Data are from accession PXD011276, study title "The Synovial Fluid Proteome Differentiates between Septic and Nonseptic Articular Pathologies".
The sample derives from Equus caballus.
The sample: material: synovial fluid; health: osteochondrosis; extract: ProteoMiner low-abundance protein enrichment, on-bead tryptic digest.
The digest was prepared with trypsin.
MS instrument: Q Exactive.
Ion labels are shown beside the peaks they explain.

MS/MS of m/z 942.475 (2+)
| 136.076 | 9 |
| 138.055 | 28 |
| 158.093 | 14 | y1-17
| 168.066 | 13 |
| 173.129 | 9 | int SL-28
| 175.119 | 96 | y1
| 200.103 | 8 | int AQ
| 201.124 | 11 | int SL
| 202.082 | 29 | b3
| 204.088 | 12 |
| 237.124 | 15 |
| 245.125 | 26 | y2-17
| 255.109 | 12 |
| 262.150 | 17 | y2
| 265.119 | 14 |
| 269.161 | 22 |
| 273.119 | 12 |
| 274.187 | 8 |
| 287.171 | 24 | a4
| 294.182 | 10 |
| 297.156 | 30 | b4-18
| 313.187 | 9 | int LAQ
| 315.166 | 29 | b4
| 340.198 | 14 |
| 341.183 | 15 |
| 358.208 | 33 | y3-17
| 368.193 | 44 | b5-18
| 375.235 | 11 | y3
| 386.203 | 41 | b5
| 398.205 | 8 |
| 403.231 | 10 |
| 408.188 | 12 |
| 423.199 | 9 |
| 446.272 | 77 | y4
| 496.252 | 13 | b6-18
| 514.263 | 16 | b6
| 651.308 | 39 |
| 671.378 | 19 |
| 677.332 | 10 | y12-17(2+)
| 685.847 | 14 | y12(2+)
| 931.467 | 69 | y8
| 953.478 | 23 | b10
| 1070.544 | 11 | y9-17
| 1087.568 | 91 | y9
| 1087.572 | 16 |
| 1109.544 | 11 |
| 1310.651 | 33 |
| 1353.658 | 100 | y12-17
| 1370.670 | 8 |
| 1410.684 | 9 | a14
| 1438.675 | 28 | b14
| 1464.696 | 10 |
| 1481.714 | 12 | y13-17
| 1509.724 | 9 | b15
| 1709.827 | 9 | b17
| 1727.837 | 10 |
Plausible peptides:
  GGSLAQPADRPQMEALSR [99%]
Molecular formula: C77H130N26O27S
Theoretical neutral mass: 1882.9319 Da
Explained intensity: 71%
Source protein: C-type lectin domain family 11 member A (CLEC11A, A0A9L0TE40)
Position in protein: 240-257
Organism: Equus caballus
Measured neutral mass: 1882.935 Da
Residues the ladder does not order: G1-S3, P7-D9, P11-E14